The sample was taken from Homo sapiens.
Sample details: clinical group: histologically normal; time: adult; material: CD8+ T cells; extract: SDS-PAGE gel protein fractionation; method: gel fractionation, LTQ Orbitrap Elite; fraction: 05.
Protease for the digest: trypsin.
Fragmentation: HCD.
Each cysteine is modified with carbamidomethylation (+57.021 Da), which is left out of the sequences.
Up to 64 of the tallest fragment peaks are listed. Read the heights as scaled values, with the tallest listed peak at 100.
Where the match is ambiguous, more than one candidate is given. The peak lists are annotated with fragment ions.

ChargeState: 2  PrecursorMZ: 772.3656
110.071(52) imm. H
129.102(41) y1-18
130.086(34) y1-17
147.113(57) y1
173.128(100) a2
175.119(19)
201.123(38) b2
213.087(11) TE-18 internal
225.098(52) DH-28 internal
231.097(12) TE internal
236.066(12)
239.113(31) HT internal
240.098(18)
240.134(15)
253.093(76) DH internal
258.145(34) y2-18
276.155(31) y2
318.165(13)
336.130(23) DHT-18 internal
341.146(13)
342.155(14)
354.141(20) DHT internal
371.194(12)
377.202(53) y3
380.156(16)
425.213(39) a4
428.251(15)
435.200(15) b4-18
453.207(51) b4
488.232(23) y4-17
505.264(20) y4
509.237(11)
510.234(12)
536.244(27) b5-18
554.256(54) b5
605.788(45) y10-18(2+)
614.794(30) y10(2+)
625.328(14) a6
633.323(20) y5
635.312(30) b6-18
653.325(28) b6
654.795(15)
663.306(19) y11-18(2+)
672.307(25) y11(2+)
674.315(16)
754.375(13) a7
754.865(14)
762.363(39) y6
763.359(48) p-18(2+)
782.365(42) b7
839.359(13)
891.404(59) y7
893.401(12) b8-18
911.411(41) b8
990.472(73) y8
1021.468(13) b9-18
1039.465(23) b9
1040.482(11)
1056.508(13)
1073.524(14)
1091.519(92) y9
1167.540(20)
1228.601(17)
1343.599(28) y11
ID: TVDHTVEEQQTEK
Match probability: 99%
Next best: none
Mods: none
Monoisotopic mass: 1542.7162 Da
Share of listed intensity explained: 84%
Backbone bonds with an ion: 11 of 12
Protein match: Arf-GAP with Rho-GAP domain, ANK repeat and PH domain-containing protein 2 (ARAP2, Q8WZ64)
Precursor neutral mass: 1542.717 Da
Order not shown by the fragments: T1-V2